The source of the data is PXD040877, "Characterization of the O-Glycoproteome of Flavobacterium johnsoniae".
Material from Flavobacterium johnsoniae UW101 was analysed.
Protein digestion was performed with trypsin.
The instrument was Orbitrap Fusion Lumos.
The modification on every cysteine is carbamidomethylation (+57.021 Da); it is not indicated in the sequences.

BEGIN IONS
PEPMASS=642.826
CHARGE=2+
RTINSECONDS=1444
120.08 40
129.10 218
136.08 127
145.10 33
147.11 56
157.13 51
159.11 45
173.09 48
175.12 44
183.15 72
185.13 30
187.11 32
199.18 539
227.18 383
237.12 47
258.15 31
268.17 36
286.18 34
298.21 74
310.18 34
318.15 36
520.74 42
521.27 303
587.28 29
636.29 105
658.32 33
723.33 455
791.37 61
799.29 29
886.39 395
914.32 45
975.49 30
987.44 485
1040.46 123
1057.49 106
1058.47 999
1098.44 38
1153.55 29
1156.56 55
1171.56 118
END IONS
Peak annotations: [(136.08, "Y immonium"), (145.10, "int AT-CO"), (157.13, "int LA-CO"), (173.09, "int AT"), (175.12, "y1"), (185.13, "int LA"), (199.18, "a2"), (227.18, "b2"), (268.17, "int LAT-H2O"), (286.18, "int LAT"), (298.21, "b3"), (520.74, "y10-H2O^2"), (521.27, "y5"), (636.29, "y6"), (723.33, "y7"), (886.39, "y8"), (987.44, "y9"), (1040.46, "y10-H2O"), (1058.47, "y10"), (1153.55, "y11-H2O"), (1171.56, "y11")]
Suggested sequence: ILATYSDGSTTR
Confidence: firm
Modifications: none
Calculated monoisotopic mass: 1283.6357 Da
Intensity explained: 81%
Bonds covered: 8 of 11
Taxon: Flavobacterium johnsoniae